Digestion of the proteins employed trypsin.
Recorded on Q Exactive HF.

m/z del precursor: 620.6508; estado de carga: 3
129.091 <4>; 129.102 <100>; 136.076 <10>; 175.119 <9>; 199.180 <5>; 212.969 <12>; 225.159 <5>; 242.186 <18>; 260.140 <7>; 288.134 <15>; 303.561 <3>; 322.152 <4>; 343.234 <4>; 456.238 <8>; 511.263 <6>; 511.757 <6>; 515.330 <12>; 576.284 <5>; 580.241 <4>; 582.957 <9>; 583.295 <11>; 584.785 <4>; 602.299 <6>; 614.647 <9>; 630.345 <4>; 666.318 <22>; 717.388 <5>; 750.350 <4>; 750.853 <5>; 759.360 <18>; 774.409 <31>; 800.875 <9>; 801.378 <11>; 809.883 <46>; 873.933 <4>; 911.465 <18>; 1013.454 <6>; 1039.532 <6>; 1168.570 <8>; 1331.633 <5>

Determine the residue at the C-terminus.
R, that is, arginine.

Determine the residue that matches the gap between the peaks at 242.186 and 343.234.
The two peaks differ by 101.048; this matches threonine (T), residue mass 101.048.

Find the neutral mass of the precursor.
1858.931 Da, where the mass equals 3 times (m/z − 1.00728).

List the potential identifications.
LKTWYEQHGSDLNLR 0.99

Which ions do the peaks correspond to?
175.119 -> y1 | 515.330 -> y4 | 717.388 -> y6 | 774.409 -> y7 | 911.465 -> y8 | 456.238 -> y8++ | 1039.532 -> y9 | 1168.570 -> y10 | 584.785 -> y10++ | 1331.633 -> y11 | 666.318 -> y11++ | 759.360 -> y12++ | 809.883 -> y13++ | 873.933 -> y14++ | 582.957 -> y14+++ | 242.186 -> b2 | 343.234 -> b3 | 511.263 -> y9-H2O++ | 511.757 -> y9-NH3++ | 750.350 -> y12-H2O++ | 750.853 -> y12-NH3++ | 800.875 -> y13-H2O++ | 801.378 -> y13-NH3++ | 225.159 -> b2-NH3 | 614.647 -> prec-H2O+++ | 260.140 -> internal-TW-CO | 288.134 -> internal-TW | 580.241 -> internal-TWYE | 136.076 -> Y immonium | 583.295 -> y14+++ M+1